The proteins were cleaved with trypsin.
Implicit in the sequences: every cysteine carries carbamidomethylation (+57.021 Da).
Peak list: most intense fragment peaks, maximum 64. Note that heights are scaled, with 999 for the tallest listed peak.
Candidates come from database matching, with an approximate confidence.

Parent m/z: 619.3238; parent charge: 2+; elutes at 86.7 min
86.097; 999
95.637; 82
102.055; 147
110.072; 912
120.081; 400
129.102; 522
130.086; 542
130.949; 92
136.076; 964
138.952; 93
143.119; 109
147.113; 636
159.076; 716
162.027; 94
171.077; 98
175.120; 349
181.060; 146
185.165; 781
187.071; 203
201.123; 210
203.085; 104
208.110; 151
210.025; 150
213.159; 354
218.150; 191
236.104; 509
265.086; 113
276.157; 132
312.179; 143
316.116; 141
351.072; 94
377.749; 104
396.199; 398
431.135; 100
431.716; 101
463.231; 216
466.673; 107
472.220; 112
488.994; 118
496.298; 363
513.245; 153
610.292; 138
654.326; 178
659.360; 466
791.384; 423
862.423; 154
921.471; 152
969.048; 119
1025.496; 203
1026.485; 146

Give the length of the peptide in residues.
Peptide length = 11 residues.

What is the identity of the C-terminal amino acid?
Lysine, i.e. K.

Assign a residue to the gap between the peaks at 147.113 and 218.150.
The gap is 71.037, which matches alanine (A), residue mass 71.037.

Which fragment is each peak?
147.113 is y1 +K | 218.150 is y2 +A | 654.326 is y6 | 791.384 is y7 +H | 396.199 is y7^2 | 862.423 is y8 +A | 431.716 is y8^2 | 1025.496 is y9 +Y | 513.245 is y9^2 | 213.159 is b2 +LV | 129.102 is y1-H2O | 130.086 is y1-NH3 | 201.123 is y2-NH3 | 185.165 is a2 | 159.076 is int(SA) | 86.097 is imm(L/I) | 110.072 is imm(H) | 120.081 is imm(F) | 136.076 is imm(Y)

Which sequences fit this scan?
LVYAHMSAFAK - 99%

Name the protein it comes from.
Murein DD-endopeptidase MepM (mepM_3, A0AAD1DB15, Helicobacter pylori), residues 326 to 336; number of other genes with the same peptide: 11.

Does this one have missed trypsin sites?
None were missed.

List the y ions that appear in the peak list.
y1, y2, y6, y7, y8 and y9.